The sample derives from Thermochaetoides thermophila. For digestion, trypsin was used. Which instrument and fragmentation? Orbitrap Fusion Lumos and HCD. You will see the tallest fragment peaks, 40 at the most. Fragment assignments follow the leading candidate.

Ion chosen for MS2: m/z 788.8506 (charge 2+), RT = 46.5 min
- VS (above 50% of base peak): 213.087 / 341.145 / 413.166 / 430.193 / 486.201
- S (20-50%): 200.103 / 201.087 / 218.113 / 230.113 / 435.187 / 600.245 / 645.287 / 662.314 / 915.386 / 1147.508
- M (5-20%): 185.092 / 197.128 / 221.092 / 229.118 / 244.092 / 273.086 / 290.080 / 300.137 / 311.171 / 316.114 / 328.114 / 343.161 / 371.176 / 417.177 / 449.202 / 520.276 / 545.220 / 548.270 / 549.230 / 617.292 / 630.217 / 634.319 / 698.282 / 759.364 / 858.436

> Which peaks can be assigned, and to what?
185.09	internal DP-CO
197.13	internal PV
200.10	y2-H2O
201.09	y2-NH3
213.09	internal DP
218.11	y2
221.09	b2
229.12	internal DI
244.09	internal DQ
290.08	internal CAD
300.14	internal PVC
311.17	internal NPV
316.11	y3-NH3
328.11	internal DPD
341.15	internal PDQ
343.16	internal DIN
371.18	internal PVCA
413.17	y4-NH3
417.18	b4-H2O
430.19	y4
435.19	b4
486.20	internal PVCAD
520.28	a5
545.22	y5
548.27	b5
634.32	a6
645.29	b6-NH3
662.31	b6
759.36	b7
858.44	b8
915.39	y9
1147.51	b11

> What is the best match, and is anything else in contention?
YGVDINPVCADPDQA (99%)

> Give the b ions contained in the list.
b2, b4, b5, b6, b7, b8 and b11.